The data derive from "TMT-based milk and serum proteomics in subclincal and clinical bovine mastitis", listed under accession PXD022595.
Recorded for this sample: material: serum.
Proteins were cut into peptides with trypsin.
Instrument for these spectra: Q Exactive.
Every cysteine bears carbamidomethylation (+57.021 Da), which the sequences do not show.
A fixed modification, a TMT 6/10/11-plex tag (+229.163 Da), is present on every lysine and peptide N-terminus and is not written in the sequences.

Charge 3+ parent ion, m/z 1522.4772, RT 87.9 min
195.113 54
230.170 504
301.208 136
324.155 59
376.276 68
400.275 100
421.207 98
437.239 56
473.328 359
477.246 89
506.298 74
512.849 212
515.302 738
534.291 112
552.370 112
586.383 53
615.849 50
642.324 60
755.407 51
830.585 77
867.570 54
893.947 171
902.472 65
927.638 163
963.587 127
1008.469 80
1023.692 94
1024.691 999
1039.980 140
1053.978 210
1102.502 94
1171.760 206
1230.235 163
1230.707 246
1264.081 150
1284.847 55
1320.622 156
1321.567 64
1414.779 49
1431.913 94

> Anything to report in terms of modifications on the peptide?
No reportable modification.

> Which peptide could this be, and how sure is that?
AVDPTCKPSPCDCCPPPELPGGPSVFIFPPKPK
Conf.: fairly high, 90%

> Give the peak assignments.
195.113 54 PP internal
230.170 504 intact tag
301.208 136 b(1)
324.155 59 PPE internal
376.276 68 y(1)
400.275 100 b(2)
421.207 98 PPPE internal
437.239 56 PPEL internal
473.328 359 y(2)
477.246 89 unknown
506.298 74 unknown
512.849 212 y(5)^2
515.302 738 b(3)
534.291 112 PPPEL internal
552.370 112 PPK internal
586.383 53 y(6)^2
615.849 50 b(7)^2
642.324 60 unknown
755.407 51 unknown
830.585 77 y(3)
867.570 54 unknown
893.947 171 b(12)^2
902.472 65 unknown
927.638 163 y(4)
963.587 127 y(14)^2
1008.469 80 unknown
1023.692 94 unknown
1024.691 999 y(5)
1039.980 140 unknown
1053.978 210 b(14)^2
1102.502 94 b(15)^2
1171.760 206 y(6)
1230.235 163 y(19)^2
1230.707 246 unknown
1264.081 150 b(18)^2
1284.847 55 y(7)
1320.622 156 b(19)^2
1321.567 64 unknown
1414.779 49 b(9)
1431.913 94 y(8)

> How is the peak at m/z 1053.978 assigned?
The peak at m/z 1053.978 belongs to b(14)^2, i.e. the first 14 residues (AVDPTCKPSPCDCC), charge 2+.